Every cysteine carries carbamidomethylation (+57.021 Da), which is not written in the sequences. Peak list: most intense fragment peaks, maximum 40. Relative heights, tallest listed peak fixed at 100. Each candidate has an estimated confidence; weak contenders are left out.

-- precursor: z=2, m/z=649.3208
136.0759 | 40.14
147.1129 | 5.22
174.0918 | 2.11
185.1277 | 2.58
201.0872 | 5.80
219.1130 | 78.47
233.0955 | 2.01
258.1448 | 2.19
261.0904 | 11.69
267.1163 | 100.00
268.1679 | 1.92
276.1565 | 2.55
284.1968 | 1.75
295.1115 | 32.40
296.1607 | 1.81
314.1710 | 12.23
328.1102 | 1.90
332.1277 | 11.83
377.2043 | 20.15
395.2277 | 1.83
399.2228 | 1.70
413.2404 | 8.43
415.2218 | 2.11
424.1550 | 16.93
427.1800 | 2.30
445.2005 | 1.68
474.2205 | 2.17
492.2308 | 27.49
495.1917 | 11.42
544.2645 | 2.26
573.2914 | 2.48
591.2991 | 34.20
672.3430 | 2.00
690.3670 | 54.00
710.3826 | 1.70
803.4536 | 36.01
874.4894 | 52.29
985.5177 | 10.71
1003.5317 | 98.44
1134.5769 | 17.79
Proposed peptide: YMEAIVVDTEK
Assignment confidence: 99%
Mods: none | Mass error: -0.1 ppm | Bonds covered: 10 of 10 | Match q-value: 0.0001 | Residues whose order the peaks leave open: none
Fragment annotation:
136.0759 | 40.14 [immonium Y]
147.1129 | 5.22 [y1]
174.0918 | 2.11 [?]
185.1277 | 2.58 [int(AI)]
201.0872 | 5.80 [int(EA)]
219.1130 | 78.47 [?]
233.0955 | 2.01 [int(ME-CO)]
258.1448 | 2.19 [y2-H2O]
261.0904 | 11.69 [int(ME)]
267.1163 | 100.00 [a2]
268.1679 | 1.92 [?]
276.1565 | 2.55 [y2]
284.1968 | 1.75 [int(AIV)]
295.1115 | 32.40 [b2]
296.1607 | 1.81 [int(EAI-H2O)]
314.1710 | 12.23 [int(EAI)]
328.1102 | 1.90 [?]
332.1277 | 11.83 [int(MEA)]
377.2043 | 20.15 [y3]
395.2277 | 1.83 [?]
399.2228 | 1.70 [?]
413.2404 | 8.43 [int(EAIV)]
415.2218 | 2.11 [int(VVDT)]
424.1550 | 16.93 [b3]
427.1800 | 2.30 [?]
445.2005 | 1.68 [?]
474.2205 | 2.17 [y4-H2O]
492.2308 | 27.49 [y4]
495.1917 | 11.42 [b4]
544.2645 | 2.26 [?]
573.2914 | 2.48 [y5-H2O]
591.2991 | 34.20 [y5]
672.3430 | 2.00 [?]
690.3670 | 54.00 [y6]
710.3826 | 1.70 [?]
803.4536 | 36.01 [y7]
874.4894 | 52.29 [y8]
985.5177 | 10.71 [y9-H2O]
1003.5317 | 98.44 [y9]
1134.5769 | 17.79 [y10]

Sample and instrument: The study covers Spodoptera frugiperda and Trichoplusia ni. Recorded for this sample: strain: High Five; material: cells; extract: tryptic peptides, high pH reversed-phase prefractionated; method: MaxQuant Andromeda peak list, HCD FTMS. Protease for the digest: trypsin. Fragment peaks have been charge-reduced to 1+ wherever their charge could be determined.